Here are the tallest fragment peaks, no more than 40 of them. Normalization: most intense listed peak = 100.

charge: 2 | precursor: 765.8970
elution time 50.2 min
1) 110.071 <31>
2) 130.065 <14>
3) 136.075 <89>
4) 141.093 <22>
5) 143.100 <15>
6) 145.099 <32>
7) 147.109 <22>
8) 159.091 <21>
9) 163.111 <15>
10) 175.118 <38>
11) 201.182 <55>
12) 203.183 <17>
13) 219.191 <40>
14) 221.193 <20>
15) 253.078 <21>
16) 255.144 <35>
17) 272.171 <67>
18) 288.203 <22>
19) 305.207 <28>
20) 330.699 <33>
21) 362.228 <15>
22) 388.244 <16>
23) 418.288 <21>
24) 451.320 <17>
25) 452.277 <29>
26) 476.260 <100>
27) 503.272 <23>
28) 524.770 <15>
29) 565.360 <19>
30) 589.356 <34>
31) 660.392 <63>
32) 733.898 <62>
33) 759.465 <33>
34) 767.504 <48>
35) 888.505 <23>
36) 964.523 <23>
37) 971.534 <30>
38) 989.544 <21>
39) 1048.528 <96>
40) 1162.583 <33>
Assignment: (itraq8)-M(ox)DFLIDGFPR (0.90)
Matched intensity: 24%
Measured neutral mass: 1529.779 Da
Fragment matches:
| m/z | ion |
|---|---|
| 175.118 | y1 |
| 272.171 | y2 |
| 476.260 | y4 |
| 964.523 | y8 |
| 255.144 | y2-NH3 |
| 733.898 | p-CH4SO^2 |

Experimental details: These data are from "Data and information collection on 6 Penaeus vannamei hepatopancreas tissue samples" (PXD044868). Sampled organism(s): Penaeus vannamei. Sample conditions: material: hepatopancreas; treatment: white spot syndrome virus infection; time: 12 h post infection. Proteins were proteolysed with trypsin. Acquisition was done on Q Exactive HF.